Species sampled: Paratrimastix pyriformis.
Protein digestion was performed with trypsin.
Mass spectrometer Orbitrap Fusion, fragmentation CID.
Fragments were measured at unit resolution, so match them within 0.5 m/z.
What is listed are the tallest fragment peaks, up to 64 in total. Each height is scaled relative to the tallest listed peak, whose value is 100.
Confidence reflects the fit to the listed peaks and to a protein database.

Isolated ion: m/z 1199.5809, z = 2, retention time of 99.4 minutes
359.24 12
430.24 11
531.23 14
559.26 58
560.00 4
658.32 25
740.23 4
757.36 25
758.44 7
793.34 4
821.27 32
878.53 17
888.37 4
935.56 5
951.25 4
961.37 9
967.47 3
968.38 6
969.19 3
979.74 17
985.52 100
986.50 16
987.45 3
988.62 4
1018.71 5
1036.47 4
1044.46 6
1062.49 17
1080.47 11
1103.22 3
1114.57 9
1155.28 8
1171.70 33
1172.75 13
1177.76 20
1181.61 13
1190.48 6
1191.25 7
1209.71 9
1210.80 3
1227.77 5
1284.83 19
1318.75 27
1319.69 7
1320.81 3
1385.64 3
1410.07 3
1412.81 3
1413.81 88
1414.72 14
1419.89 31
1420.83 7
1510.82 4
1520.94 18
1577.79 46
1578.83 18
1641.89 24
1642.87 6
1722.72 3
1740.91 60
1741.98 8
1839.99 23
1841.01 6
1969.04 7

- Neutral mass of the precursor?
  M = (m/z − 1.00728) × 2 = 2397.147 Da.

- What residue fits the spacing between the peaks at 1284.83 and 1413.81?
  Measured gap 128.98 versus residue mass 129.04: a match to glutamate (E).

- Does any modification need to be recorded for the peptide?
  Yes, the following: a TMT 6/10/11-plex tag on the N-terminus.

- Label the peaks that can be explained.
  757.36: y7+ | 888.37: y8+ | 985.52: y9+ | 1114.57: y10+ | 1171.70: y11+ | 1318.75: y12+ | 1419.89: y13+ | 1520.94: y14+ | 1577.79: y15+ | 1740.91: y16+ | 1969.04: y18+ | 359.24: b1+ | 430.24: b2+ | 658.32: b4+ | 821.27: b5+ | 878.53: b6+ | 979.74: b7+ | 1080.47: b8+ | 1227.77: b9+ | 1284.83: b10+ | 1413.81: b11+ | 1510.82: b12+ | 1641.89: b13+ | 967.47: y9-H2O+ | 961.37: b7-H2O+ | 1062.49: b8-H2O+ | 1209.71: b9-H2O+ | 531.23: a3+ | 559.26: b3+ or y5+ | 1839.99: y17+ or b15+ | 758.44: y7+ isotope | 986.50: y9+ isotope | 1172.75: y11+ isotope | 1210.80: b9-H2O+ isotope | 1319.69: y12+ isotope | 1414.72: b11+ isotope | 1420.83: y13+ isotope | 1578.83: y15+ isotope | 1642.87: b13+ isotope | 1741.98: y16+ isotope

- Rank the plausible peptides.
  (tmt)-EAEVYGTTFGEPMPTGQQAR
Confidence in the match: high
Close rivals: -

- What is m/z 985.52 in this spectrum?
  The peak at m/z 985.52 is y9+: the last 9 residues (PMPTGQQAR), charge 1+.